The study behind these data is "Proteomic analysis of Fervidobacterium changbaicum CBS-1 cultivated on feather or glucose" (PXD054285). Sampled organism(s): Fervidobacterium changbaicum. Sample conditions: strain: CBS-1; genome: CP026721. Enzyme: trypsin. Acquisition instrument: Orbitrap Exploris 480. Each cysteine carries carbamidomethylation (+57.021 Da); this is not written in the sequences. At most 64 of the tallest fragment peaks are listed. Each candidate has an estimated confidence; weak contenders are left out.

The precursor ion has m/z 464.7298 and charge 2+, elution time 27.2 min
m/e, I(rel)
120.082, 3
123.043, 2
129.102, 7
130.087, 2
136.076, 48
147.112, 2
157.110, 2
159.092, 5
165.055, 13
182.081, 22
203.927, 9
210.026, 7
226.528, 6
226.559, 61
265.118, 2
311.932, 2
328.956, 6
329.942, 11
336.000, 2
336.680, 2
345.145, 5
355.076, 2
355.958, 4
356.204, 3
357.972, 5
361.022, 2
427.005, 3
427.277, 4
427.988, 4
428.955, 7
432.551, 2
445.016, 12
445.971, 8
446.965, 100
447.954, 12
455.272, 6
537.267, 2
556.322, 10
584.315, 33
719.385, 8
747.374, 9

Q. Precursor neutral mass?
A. Subtract 1.00728 from the m/z and multiply the result by 2: 927.445 Da.

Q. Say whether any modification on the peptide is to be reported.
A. No, none.

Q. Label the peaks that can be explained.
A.
| m/z | ion |
|---|---|
| 136.08 | Y immonium |
| 182.08 | y1 |
| 345.15 | y2 |
| 356.20 | b3 |
| 427.28 | a4 |
| 455.27 | b4 |
| 556.32 | a5 |
| 584.32 | b5 |
| 719.39 | a6 |
| 747.37 | b6 |

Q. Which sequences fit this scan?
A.
  RQAVEYY | 90%

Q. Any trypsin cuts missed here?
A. The chain stayed uncut after R1, which makes 1.

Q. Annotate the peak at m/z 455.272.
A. It is b4 at m/z 455.272: the first 4 residues (RQAV), charge 1+.

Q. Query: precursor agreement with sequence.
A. The calculated m/z equals 464.7298; accordingly, the error equals 0.0 ppm.

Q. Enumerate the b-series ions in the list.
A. b3, b4, b5 and b6.